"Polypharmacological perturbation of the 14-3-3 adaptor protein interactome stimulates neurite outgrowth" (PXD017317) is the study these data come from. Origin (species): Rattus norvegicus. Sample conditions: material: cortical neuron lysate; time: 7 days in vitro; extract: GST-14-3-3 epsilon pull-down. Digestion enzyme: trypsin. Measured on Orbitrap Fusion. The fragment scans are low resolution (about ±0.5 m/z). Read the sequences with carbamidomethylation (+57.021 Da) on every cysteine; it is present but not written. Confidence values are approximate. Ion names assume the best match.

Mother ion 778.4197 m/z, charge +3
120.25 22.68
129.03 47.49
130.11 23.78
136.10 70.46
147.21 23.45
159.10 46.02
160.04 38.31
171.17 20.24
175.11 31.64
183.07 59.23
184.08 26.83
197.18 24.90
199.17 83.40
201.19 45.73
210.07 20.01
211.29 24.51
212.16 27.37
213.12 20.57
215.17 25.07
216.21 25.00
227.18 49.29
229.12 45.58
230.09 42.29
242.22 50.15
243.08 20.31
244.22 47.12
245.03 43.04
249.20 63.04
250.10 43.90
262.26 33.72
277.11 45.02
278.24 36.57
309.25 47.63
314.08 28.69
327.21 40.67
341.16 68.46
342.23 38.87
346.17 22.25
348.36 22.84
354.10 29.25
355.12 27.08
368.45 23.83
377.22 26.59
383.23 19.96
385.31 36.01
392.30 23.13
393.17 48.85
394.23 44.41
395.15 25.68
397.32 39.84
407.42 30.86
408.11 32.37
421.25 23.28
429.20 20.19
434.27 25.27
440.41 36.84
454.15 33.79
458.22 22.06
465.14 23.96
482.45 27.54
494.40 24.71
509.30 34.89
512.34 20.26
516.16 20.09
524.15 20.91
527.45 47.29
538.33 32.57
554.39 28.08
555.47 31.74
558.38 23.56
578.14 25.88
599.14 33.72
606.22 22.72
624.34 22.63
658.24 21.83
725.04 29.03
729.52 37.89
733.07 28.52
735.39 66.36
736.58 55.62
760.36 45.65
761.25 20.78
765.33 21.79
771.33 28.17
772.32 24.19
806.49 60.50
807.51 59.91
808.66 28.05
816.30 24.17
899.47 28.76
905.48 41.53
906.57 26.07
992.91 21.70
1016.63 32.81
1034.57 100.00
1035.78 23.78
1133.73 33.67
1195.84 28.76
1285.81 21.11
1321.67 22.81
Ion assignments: 175.11 y1 +R | 393.17 y3 +SM | 197.18 y3++ | 735.39 y6 +TQL | 368.45 y6++ | 806.49 y7 +A | 905.48 y8 +V | 1034.57 y9 +E | 1133.73 y10 +V | 1321.67 y12 +ST | 458.22 b4 | 658.24 b6 +SL | 771.33 b7 +L | 899.47 b8 +Q | 906.57 y8 13C
Top candidate: ESQISLLQLSTVEVATQLSMR, very high
Theoretical neutral mass: 2332.2308 Da
Precursor error: +2.8 ppm
Bond coverage: 12 of 20
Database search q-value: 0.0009
From protein: Rap guanine nucleotide exchange factor 2 (Rapgef2, F1M386)
Protein's organism: Rattus norvegicus